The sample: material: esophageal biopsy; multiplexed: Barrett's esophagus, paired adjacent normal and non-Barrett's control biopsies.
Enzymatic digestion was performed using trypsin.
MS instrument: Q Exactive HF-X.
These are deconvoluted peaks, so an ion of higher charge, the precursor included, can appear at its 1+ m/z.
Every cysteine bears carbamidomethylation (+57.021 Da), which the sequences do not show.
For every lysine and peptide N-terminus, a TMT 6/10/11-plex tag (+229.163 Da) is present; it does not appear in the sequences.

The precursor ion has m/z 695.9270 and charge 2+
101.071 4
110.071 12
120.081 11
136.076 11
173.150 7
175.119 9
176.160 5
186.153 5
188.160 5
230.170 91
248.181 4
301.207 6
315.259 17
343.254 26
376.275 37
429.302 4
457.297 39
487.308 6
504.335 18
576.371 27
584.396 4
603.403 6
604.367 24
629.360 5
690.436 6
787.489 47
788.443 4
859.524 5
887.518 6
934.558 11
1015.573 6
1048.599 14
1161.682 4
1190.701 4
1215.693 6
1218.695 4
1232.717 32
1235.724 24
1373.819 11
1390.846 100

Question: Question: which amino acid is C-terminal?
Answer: It is lysine (K).

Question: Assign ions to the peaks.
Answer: 101.071 is imm. Q; 120.081 is imm. F; 230.170 is intact tag; 315.259 is a1; 343.254 is b1; 376.275 is y1; 429.302 is a2; 457.297 is b2; 487.308 is y2-NH3; 504.335 is y2; 576.371 is a3; 603.403 is y3; 604.367 is b3; 690.436 is y4; 787.489 is y5; 859.524 is a6; 887.518 is b6; 934.558 is y6; 1015.573 is b7; 1048.599 is y7; 1390.846 is p

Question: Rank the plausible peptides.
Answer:
1. LNFPSVQK (0.99)

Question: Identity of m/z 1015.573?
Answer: Assignment for m/z 1015.573: b7, i.e. the first 7 residues (LNFPSVQ), charge 1+.